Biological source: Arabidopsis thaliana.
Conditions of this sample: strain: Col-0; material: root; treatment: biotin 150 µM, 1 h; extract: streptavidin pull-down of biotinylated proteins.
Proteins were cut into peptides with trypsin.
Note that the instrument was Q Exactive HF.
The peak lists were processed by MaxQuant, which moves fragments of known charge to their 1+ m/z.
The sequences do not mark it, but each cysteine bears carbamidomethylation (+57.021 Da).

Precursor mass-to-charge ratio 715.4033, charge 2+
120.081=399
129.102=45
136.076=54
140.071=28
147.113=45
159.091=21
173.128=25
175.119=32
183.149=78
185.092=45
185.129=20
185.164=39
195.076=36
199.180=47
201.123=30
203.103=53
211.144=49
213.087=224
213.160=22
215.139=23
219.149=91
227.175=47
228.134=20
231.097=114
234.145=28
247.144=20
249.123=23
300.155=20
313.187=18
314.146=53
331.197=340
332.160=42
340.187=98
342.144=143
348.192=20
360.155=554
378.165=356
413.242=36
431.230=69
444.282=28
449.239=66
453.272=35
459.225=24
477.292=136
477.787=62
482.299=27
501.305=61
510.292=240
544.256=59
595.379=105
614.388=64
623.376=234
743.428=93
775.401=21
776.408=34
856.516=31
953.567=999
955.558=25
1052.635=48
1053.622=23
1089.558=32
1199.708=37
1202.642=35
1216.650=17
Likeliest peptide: ETFVPIELGIPSK
Conf.: 99%
Elemental formula: C67H108N14O20; Monoisotopic mass: 1428.7864 Da; Mass error: +3.9 ppm; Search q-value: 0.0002; Order not fixed by the main ion series: E1-T2
Marked peaks:
120.081=399 "Imm-F"
129.102=45 "y1-H2O"
136.076=54 "unknown"
140.071=28 "unknown"
147.113=45 "y1"
159.091=21 "unknown"
173.128=25 "unknown"
175.119=32 "unknown"
183.149=78 "internal-PI-CO"
185.092=45 "internal-PS"
185.129=20 "unknown"
185.164=39 "unknown"
195.076=36 "unknown"
199.180=47 "unknown"
201.123=30 "unknown"
203.103=53 "a2"
211.144=49 "internal-PI"
213.087=224 "b2-H2O"
213.160=22 "unknown"
215.139=23 "unknown"
219.149=91 "internal-FV-CO"
227.175=47 "unknown"
228.134=20 "unknown"
231.097=114 "b2"
234.145=28 "y2"
247.144=20 "internal-FV"
249.123=23 "internal-TF"
300.155=20 "internal-ELG"
313.187=18 "y3-H2O"
314.146=53 "unknown"
331.197=340 "y3"
332.160=42 "unknown"
340.187=98 "internal-PIE"
342.144=143 "unknown"
348.192=20 "internal-TFV"
360.155=554 "b3-H2O"
378.165=356 "b3"
413.242=36 "internal-IELG"
431.230=69 "unknown"
444.282=28 "y4"
449.239=66 "unknown"
453.272=35 "internal-PIEL"
459.225=24 "b4-H2O"
477.292=136 "y9^2+"
477.787=62 "unknown"
482.299=27 "unknown"
501.305=61 "y5"
510.292=240 "internal-PIELG"
544.256=59 "unknown"
595.379=105 "unknown"
614.388=64 "y6"
623.376=234 "internal-PIELGI"
743.428=93 "y7"
775.401=21 "unknown"
776.408=34 "unknown"
856.516=31 "y8"
953.567=999 "y9"
955.558=25 "unknown"
1052.635=48 "y10"
1053.622=23 "unknown"
1089.558=32 "unknown"
1199.708=37 "y11"
1202.642=35 "unknown"
1216.650=17 "unknown"